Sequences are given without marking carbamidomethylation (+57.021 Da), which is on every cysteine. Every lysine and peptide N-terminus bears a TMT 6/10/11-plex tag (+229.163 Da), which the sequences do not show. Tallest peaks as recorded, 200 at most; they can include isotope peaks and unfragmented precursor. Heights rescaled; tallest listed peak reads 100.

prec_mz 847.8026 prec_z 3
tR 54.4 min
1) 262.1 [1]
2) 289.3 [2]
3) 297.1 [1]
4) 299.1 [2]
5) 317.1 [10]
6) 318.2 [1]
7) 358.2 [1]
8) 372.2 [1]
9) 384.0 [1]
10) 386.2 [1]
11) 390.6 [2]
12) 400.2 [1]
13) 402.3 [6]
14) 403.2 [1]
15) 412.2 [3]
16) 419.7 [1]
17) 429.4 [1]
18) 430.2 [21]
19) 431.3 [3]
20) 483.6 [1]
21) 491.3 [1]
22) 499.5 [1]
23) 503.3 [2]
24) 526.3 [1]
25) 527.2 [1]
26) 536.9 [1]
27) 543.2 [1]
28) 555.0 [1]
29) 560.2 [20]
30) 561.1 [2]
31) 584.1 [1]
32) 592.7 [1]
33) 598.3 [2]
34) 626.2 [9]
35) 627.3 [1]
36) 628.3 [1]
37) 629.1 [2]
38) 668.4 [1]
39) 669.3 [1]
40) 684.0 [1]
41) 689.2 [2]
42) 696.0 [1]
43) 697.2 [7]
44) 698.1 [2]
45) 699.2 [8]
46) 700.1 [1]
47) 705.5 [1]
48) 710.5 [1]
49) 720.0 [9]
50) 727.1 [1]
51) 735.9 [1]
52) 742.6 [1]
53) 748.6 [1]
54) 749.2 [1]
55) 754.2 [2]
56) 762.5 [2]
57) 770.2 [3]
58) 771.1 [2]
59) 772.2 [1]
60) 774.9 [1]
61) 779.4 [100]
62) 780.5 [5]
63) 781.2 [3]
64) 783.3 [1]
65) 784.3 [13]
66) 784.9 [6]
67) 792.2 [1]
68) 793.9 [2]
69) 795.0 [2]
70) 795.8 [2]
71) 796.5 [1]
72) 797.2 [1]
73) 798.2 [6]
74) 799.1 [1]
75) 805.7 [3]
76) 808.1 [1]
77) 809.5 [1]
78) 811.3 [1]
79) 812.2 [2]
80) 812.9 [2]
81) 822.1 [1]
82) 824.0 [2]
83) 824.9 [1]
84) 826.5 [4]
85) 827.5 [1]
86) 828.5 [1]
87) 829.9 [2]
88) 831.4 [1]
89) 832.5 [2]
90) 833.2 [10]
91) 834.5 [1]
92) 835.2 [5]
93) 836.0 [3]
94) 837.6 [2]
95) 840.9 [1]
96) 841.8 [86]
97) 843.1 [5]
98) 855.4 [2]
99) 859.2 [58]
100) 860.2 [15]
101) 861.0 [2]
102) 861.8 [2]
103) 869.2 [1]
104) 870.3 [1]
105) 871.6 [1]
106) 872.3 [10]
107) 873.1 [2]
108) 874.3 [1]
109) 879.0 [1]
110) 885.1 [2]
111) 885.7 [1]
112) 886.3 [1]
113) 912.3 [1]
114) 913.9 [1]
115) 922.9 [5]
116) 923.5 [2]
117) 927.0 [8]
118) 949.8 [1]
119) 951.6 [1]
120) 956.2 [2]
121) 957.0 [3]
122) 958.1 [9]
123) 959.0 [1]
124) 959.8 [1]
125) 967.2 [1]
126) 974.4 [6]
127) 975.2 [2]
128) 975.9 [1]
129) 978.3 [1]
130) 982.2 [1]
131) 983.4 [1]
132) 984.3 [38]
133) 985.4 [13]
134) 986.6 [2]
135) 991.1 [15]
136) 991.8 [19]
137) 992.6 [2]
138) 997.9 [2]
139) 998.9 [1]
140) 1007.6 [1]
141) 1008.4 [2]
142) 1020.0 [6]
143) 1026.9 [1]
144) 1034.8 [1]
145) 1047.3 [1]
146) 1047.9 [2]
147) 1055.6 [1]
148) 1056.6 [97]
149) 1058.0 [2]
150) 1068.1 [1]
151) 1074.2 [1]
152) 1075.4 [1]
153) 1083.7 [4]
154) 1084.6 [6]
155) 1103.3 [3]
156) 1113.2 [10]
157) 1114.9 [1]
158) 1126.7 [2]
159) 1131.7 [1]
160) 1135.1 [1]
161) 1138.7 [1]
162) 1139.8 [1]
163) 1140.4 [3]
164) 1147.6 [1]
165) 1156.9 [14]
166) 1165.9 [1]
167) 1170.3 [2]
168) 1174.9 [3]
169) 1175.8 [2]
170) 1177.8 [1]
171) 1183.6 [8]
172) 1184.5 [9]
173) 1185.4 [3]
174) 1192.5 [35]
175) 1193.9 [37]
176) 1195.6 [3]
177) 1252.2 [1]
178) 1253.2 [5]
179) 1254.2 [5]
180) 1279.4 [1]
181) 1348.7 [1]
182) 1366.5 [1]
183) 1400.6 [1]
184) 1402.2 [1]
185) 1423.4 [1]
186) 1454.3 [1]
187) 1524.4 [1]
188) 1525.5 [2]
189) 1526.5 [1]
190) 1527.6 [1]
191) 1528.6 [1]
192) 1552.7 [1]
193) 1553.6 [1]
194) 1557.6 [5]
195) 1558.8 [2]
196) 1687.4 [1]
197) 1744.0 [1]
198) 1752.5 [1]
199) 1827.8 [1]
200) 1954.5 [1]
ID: SLPVATGEPKEDGLEGQISR
Confidence in the match: confident
Molecular formula: C104[13C]8H187N27[15N]2O37; Precursor error: +0.3 ppm; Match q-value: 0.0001; Order not fixed by the main ion series: P3-V4, P9-K10, G13-L14, Q17-I18
Peak annotations:
ion	m/z
b1	317.1
b2-H2O	412.2
b2 or y8++	430.2
y4	503.3
y5	560.2
y5 M+1	561.1
a4	598.3
b4	626.2
b4 M+1	627.3
y6	689.2
b5	697.2
b5 M+1	698.1
b10++	720.0
y12++	779.4
b11++ or y7-H2O	784.3
b6	798.2
b6 M+1	799.1
b12-H2O++ or b12-NH3++	833.2
b7	855.4
y8	859.2
y8 M+1	860.2
y14++	872.3
y15++	922.9
b14++	927.0
y16++	958.1
y9	974.4
b8	984.3
b8 M+1	985.4
b15++	991.8
b16++	1020.0
y18++	1056.6
y10	1103.3
y19++	1113.2
b18++	1140.4
b19++	1184.5
y12	1557.6
y12 M+1	1558.8

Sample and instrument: The biological source of the sample is Mus musculus. Peptides were produced with trypsin as the protease. Fragmentation: CID. Fragment m/z values are accurate only to about 0.5.